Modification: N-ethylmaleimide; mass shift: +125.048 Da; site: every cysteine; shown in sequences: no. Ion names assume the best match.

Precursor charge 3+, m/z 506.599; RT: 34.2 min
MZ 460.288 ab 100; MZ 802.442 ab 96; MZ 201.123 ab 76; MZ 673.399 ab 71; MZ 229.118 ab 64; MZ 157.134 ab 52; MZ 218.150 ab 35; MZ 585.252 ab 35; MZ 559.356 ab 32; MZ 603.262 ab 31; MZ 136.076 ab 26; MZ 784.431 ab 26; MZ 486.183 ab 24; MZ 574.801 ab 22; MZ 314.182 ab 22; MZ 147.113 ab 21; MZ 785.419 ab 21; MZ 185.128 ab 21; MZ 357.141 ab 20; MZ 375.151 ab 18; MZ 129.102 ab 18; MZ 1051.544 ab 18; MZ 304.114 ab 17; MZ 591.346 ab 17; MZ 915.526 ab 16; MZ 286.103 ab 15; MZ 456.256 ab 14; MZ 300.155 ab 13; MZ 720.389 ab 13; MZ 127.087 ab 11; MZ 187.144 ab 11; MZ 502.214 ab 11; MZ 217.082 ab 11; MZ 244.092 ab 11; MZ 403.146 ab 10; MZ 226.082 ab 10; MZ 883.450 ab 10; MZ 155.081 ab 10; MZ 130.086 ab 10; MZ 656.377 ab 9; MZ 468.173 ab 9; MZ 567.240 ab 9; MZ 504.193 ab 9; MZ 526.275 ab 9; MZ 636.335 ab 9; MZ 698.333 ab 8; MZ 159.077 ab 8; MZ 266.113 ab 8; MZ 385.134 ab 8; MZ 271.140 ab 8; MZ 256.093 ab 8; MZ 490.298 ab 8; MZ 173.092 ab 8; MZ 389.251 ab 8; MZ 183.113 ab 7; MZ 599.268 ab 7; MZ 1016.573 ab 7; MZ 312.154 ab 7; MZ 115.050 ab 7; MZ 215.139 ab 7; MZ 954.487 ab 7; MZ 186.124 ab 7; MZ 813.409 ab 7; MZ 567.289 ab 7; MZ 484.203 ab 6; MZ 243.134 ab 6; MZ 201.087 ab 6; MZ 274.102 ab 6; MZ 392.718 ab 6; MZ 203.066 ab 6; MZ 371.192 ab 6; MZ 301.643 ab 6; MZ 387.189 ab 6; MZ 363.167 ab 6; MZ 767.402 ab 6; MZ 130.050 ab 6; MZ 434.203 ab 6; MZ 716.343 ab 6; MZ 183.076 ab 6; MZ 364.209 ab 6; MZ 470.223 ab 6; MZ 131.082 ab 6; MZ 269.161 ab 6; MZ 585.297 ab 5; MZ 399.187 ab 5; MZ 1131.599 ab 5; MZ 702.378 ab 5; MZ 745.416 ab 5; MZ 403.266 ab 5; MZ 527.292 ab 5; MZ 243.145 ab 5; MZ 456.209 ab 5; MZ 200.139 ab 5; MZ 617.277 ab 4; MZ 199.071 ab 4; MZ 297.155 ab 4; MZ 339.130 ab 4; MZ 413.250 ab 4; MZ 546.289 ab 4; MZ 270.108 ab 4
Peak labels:
m/z 147.113: y1 +K
m/z 218.150: y2 +A
m/z 460.288: y3 +K(+114.04)
m/z 559.356: y4 +V
m/z 673.399: y5 +N
m/z 802.442: y6 +E
m/z 915.526: y7 +I
m/z 1016.573: y8 +T
m/z 1131.599: y9 +D
m/z 229.118: b2 +VE
m/z 300.155: b3 +A
m/z 387.189: b4 +S
m/z 502.214: b5 +D
m/z 603.262: b6 +T
m/z 716.343: b7 +I
m/z 129.102: y1-H2O
m/z 130.086: y1-NH3
m/z 200.139: y2-H2O
m/z 656.377: y5-NH3
m/z 784.431: y6-H2O
m/z 785.419: y6-NH3
m/z 392.718: y6-H2O(2+)
m/z 636.335: y11-H2O(2+)
m/z 484.203: b5-H2O
m/z 585.252: b6-H2O
m/z 698.333: b7-H2O
m/z 201.123: a2
m/z 131.082: int(AS-CO)
m/z 159.077: int(AS)
m/z 173.092: int(EA-CO)
m/z 183.076: int(EA-H2O)
m/z 187.144: int(TI-CO)
m/z 199.071: int(DT-H2O)
m/z 201.087: int(EA)
m/z 203.066: int(SD)
m/z 215.139: int(TI)
m/z 217.082: int(DT)
m/z 226.082: int(EN-H2O)
m/z 243.134: int(IE)
m/z 244.092: int(EN)
m/z 256.093: int(ASD-H2O)
m/z 274.102: int(ASD)
m/z 286.103: int(SDT-H2O)
m/z 304.114: int(SDT)
m/z 314.182: int(K(+114.04)A)
m/z 375.151: int(ASDT)
m/z 403.146: int(EASD)
m/z 413.250: int(VK(+114.04)A)
m/z 456.256: int(NVK(+114.04))
m/z 527.292: int(NVK(+114.04)A)
m/z 585.297: int(ENVK(+114.04))
Call: VEASDTIENVK(+114.04)AK
How sure: very strong
Runners-up: none
Modifications: a diglycine remnant of ubiquitin on K11
Bond coverage: 11 of 12
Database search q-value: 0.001

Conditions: The origin of the sample is Caenorhabditis elegans. Sample conditions: material: whole worms; genotype: wild type; time: day 5 of adulthood; extract: diGly (K-ε-GG) peptide enrichment; treatment: rpn-6 RNAi. Peptides were produced with trypsin as the protease. MS2 spectra: HCD, acquired on Q Exactive HF.